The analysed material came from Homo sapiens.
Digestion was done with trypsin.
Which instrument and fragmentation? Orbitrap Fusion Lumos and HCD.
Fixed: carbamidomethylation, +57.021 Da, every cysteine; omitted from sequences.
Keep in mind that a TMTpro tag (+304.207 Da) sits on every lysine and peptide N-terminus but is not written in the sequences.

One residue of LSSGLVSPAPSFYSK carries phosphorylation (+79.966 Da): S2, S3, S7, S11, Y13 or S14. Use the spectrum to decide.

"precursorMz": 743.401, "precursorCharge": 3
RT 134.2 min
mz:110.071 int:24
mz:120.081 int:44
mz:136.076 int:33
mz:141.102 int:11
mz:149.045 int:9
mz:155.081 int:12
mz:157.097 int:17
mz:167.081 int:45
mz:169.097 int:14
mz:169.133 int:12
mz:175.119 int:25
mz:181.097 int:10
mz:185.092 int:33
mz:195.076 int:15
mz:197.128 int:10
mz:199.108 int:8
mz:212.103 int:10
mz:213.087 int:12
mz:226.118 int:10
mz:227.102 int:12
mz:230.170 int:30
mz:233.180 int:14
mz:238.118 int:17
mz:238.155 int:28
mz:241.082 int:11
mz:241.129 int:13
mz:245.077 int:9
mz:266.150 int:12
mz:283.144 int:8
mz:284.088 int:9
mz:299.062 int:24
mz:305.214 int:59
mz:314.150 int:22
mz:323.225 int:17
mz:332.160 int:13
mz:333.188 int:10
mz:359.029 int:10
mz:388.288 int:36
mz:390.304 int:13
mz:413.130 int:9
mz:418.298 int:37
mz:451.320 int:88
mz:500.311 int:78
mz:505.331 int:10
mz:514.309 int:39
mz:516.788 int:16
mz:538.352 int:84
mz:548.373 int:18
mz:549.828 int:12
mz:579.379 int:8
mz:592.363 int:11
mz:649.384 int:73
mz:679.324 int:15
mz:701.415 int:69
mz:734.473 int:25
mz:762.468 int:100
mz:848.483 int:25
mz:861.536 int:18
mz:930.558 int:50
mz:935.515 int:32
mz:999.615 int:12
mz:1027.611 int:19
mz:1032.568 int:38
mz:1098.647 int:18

There is a fit between b4 at 649.384, b5 at 762.468 and b6 at 861.536 and S7, and none between b4 at 649.384, b5 at 762.468 and b6 at 861.536 and S3. When tested against y6++ at 516.788, y5 at 935.515 and y6 at 1032.568, the placement at S7 holds and the placement at S11 does not. A fit to b4 at 649.384, b5 at 762.468 and b6 at 861.536 is obtained with S7 and not with S2. The site is S7, that is, LSSGLVS(+79.97)PAPSFYSK.

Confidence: 99%
Ions assigned: b5 (762.468); y1 (451.320); y2 (538.352); b4 (649.384); y3 (701.415); tag ion (305.214); b7-H3PO4 (930.558); int PS-H2O (167.081); imm. F (120.081); y6 (1032.568); b1 (418.298); imm. Y (136.076); int PS (185.092); y5 (935.515); a5 (734.473); y4 (848.483); int PSF-H2O (314.150); b8-H3PO4 (1027.611); b9-H3PO4 (1098.647); b6 (861.536); int PS-CO (157.097); y6++ (516.788); int PA (169.097); int PSF (332.160); a1 (390.304); int PAP (266.150); int PA-CO (141.102); b3 (592.363); b2 (505.331)